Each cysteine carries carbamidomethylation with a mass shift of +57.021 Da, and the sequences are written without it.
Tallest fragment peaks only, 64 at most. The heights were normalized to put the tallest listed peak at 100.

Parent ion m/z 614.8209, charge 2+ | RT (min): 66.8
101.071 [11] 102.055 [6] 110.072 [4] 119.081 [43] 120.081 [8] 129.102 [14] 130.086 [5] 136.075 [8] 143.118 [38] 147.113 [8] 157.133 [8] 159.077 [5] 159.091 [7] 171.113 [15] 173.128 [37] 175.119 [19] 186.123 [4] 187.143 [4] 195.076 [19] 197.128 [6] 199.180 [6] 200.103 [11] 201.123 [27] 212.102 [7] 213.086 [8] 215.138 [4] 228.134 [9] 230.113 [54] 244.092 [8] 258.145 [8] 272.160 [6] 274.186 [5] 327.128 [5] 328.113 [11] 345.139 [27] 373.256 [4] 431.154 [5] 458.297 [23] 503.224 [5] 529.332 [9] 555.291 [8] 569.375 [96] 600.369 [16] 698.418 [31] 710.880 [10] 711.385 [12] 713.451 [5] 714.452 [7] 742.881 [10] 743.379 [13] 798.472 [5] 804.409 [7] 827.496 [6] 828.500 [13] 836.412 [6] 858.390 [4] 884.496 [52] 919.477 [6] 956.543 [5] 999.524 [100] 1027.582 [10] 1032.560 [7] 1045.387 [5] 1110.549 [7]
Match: TQDWEPVVVR
P(correct): 99%
Modified residues: none | Calculated monoisotopic mass: 1227.6248 Da | Share of listed intensity explained: 50% | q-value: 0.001 | Organism: Marchantia polymorpha | Specificity: one end was not made by the enzyme | Order not shown by the fragments: T1-Q2, P6-V7
Peaks accounted for:
Imm-Q	101.071
Imm-E	102.055
Imm-W	159.091
y1	175.119
internal PV	197.128
b2-H2O	212.102
b2-NH3	213.086
b2	230.113
internal QD	244.092
y2	274.186
b3-H2O	327.128
b3-NH3	328.113
b3	345.139
y3	373.256
internal DWE	431.154
y9-H2O++	555.291
y5	569.375
y6	698.418
y7	884.496
y8	999.524
y9-NH3	1110.549

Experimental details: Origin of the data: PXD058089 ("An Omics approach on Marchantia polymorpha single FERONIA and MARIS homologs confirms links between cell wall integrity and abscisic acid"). In terms of species, the sample is from Marchantia polymorpha. Sample conditions: run type: fraction series; material: thallus with rhizoids; pooled conditions: Tak-1, Tak-2, Mpfer-1, Mpmri-1; extract: strong cation exchange fractionation; fraction: SCX fraction 6. Peptides were generated by digestion with trypsin. Spectra from Q Exactive Plus, fragmentation method HCD.